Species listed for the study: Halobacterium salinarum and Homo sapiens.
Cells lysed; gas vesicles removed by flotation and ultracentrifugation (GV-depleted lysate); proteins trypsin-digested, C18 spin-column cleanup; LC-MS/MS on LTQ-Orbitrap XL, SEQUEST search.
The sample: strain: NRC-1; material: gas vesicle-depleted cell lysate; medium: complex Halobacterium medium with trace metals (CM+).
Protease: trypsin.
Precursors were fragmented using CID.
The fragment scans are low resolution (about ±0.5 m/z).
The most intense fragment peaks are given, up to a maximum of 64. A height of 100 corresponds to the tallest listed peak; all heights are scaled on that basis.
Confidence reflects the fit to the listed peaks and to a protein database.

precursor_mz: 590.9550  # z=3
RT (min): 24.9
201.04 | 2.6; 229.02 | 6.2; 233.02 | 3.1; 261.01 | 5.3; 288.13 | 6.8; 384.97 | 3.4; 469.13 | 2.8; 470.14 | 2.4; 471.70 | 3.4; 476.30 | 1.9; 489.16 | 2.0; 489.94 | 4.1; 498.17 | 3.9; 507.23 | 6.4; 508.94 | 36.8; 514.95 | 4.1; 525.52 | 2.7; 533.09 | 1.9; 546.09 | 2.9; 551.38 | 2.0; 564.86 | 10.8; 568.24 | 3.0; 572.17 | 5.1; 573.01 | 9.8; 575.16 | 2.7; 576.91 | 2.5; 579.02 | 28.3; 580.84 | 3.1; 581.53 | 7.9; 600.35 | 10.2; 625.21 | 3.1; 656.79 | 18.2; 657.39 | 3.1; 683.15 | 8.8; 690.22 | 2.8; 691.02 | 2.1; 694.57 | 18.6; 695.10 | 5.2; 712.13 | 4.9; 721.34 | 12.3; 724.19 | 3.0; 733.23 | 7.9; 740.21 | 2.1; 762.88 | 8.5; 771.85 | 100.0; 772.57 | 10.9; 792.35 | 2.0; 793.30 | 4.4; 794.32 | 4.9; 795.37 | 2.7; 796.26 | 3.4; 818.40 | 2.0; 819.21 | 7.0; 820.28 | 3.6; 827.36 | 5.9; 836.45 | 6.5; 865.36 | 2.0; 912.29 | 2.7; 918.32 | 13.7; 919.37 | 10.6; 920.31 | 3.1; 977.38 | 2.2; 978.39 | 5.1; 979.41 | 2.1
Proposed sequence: VETELADATEHASELR
Confidence in the match: secure
Modifications: none | Chemical formula: C73H119N21O30 | Theoretical neutral mass: 1769.8432 Da | Bonds covered: 9 of 15 | Specificity: one end was not made by the enzyme | Order taken from the database: T9-H11, A12-R16
Peaks accounted for: y5 575.16, y8++ 471.70, y9++ 507.23, y10++ 564.86, y11++ 600.35, y12++ 656.79, y13++ 721.34, y14++ 771.85, y15++ 836.45, b2 229.02, b5 572.17, y14-H2O++ 762.88, y14-H2O+++ 508.94, a2 201.04